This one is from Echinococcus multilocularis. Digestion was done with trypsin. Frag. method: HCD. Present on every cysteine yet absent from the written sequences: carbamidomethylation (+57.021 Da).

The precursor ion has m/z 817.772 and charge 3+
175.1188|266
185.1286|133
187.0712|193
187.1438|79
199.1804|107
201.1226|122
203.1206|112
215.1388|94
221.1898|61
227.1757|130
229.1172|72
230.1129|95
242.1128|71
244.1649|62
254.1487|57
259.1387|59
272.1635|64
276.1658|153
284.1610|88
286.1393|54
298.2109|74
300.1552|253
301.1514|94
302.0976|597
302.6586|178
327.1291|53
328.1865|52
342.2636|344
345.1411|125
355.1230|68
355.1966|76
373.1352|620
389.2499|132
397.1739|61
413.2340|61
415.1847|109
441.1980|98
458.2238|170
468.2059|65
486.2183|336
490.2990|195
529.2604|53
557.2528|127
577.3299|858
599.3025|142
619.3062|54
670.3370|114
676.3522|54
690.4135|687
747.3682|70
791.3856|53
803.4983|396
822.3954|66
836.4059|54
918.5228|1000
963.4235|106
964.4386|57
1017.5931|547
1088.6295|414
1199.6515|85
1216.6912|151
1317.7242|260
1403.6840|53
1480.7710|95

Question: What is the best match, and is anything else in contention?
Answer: ADDAILASTLYTQAVDILSTITR
Estimated confidence: very strong, 99%
Other possibilities: nothing close

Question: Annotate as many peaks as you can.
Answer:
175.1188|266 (y1)
185.1286|133 (internal AI)
187.0712|193 (b2)
187.1438|79 (internal TL-CO)
199.1804|107 (internal IL-CO)
201.1226|122 (internal LS)
203.1206|112 (?)
215.1388|94 (internal TL)
221.1898|61 (?)
227.1757|130 (internal IL)
229.1172|72 (internal DI)
230.1129|95 (internal TQ)
242.1128|71 (?)
244.1649|62 (?)
254.1487|57 (?)
259.1387|59 (y2-NH3)
272.1635|64 (?)
276.1658|153 (y2)
284.1610|88 (?)
286.1393|54 (internal AVD)
298.2109|74 (internal AIL)
300.1552|253 (internal DAI)
301.1514|94 (internal TQA)
302.0976|597 (b3)
302.6586|178 (?)
327.1291|53 (?)
328.1865|52 (internal VDI)
342.2636|344 (?)
345.1411|125 (a4)
355.1230|68 (b4-H2O)
355.1966|76 (?)
373.1352|620 (b4)
389.2499|132 (y3)
397.1739|61 (?)
413.2340|61 (?)
415.1847|109 (internal DDAI)
441.1980|98 (?)
458.2238|170 (a5)
468.2059|65 (b5-H2O)
486.2183|336 (b5)
490.2990|195 (y4)
529.2604|53 (?)
557.2528|127 (?)
577.3299|858 (y5)
599.3025|142 (b6)
619.3062|54 (?)
670.3370|114 (b7)
676.3522|54 (?)
690.4135|687 (y6)
747.3682|70 (?)
791.3856|53 (?)
803.4983|396 (y7)
822.3954|66 (?)
836.4059|54 (?)
918.5228|1000 (y8)
963.4235|106 (?)
964.4386|57 (?)
1017.5931|547 (y9)
1088.6295|414 (y10)
1199.6515|85 (y11-NH3)
1216.6912|151 (y11)
1317.7242|260 (y12)
1403.6840|53 (?)
1480.7710|95 (?)

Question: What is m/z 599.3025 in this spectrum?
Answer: The signal at m/z 599.3025 is annotated b6: the first 6 residues (ADDAIL), charge 1+.

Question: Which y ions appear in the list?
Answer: y1, y2, y3, y4, y5, y6, y7, y8, y9, y10, y11 and y12.

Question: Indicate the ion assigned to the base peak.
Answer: The signal at m/z 918.5228 corresponds to y8, namely the last 8 residues (DILSTITR), charge 1+.

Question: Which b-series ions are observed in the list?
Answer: b2, b3, b4, b5, b6 and b7.